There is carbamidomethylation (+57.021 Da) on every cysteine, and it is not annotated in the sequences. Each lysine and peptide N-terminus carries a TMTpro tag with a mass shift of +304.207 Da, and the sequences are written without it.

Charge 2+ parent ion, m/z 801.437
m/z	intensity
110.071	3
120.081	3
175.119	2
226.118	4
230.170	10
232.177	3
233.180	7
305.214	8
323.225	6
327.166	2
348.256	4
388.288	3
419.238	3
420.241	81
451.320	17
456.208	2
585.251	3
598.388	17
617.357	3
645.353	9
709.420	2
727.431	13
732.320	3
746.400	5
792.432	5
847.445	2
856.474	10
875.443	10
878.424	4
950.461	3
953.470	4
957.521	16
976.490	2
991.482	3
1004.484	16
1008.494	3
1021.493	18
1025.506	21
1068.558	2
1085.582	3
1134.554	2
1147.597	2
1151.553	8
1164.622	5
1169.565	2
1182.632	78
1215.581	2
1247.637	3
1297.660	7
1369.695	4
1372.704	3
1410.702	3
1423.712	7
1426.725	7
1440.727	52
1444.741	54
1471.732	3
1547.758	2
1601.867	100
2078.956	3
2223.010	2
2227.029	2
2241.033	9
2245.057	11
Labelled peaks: {"y1": 451.320, "y2": 598.388, "y3": 727.431, "y4": 856.474, "y5": 957.521, "y6": 1085.582, "y7": 1182.632, "b1": 420.241, "b3": 645.353, "b4": 746.400, "b5": 875.443, "b6": 1004.484, "b7": 1151.553, "y3-H2O": 709.420, "y6-NH3": 1068.558, "y7-H2O": 1164.622, "a3": 617.357, "a5": 847.445, "a6": 976.490, "precursor-H2O(2+)": 792.432, "precursor": 1601.867, "PQ internal": 226.118, "PQT internal": 327.166, "PQTE internal": 456.208, "PQTEE internal": 585.251, "PQTEEF internal": 732.320, "imm F": 120.081, "cleaved tag": 305.214}
Top hit: DPQTEEFK [99%]
Mods: only the fixed ones
Elemental formula: C59[13C]14H114N12[15N]4O23
Protein's organism: Rattus norvegicus

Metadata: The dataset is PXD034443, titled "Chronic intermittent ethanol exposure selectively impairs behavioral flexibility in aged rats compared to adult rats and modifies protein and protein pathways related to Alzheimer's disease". This sample is of Rattus norvegicus origin. Sample details: material: hippocampus; time: aged (70 weeks old at start); tmt mix: ethanol gavage and water gavage rats; fraction: 14. enzyme=trypsin. Run on Q Exactive HF.